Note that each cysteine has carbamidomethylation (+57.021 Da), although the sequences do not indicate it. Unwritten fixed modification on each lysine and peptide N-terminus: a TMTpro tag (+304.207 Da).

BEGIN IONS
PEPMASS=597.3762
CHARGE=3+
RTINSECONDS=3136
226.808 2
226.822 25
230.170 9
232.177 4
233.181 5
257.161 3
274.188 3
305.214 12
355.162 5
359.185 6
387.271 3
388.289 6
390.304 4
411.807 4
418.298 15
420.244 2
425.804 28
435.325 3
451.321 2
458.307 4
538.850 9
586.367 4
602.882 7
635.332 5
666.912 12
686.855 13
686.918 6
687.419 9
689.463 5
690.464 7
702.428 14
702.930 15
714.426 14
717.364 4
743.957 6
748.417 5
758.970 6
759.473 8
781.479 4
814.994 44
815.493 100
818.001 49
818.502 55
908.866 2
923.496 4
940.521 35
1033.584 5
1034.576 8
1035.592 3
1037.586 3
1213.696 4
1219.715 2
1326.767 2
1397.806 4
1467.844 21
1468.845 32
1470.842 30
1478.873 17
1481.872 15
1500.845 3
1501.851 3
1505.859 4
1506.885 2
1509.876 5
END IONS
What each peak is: 274.19: y2 +VR, 387.27: y3 +L, 458.31: y4 +A, 586.37: y5 +Q, 714.43: y6 +Q, 940.52: y8 +PE, 686.92: y9^2+ +K, 418.30: b1 +L, 425.80: b2^2+ +K, 538.85: b4^2+ +PE, 602.88: b5^2+ +Q, 666.91: b6^2+ +Q, 702.43: b7^2+ +A, 758.97: b8^2+ +L, 257.16: y2-NH3, 923.50: y8-NH3, 390.30: a1, 355.16: PEQ internal, 305.21: intact tag, 687.42: y9^2+ 13C, 702.93: b7^2+ 13C, 759.47: b8^2+ 13C
Matches:
1. LKPEQQALVR (firm, 99%)
PTMs: only the fixed ones; Elemental formula: C68[13C]14H142N18[15N]4O21; Calculated monoisotopic mass: 1789.1071 Da; Precursor mass error: -0.2 ppm; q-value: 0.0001; Protein: FHA domain-containing protein (Bd0474, Q6MQJ2); Observed mass: 1789.107 Da

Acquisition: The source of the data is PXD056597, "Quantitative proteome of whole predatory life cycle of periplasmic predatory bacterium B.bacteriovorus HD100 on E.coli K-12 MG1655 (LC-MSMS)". In terms of species, the sample is from Bdellovibrio bacteriovorus HD100. Recorded for this sample: strain: HD100 and K-12 MG1655; material: cell pellet; genotype: wild type; medium: Ca/HEPES buffer. Peptides were generated by digestion with trypsin. Data acquired on Orbitrap Fusion Lumos.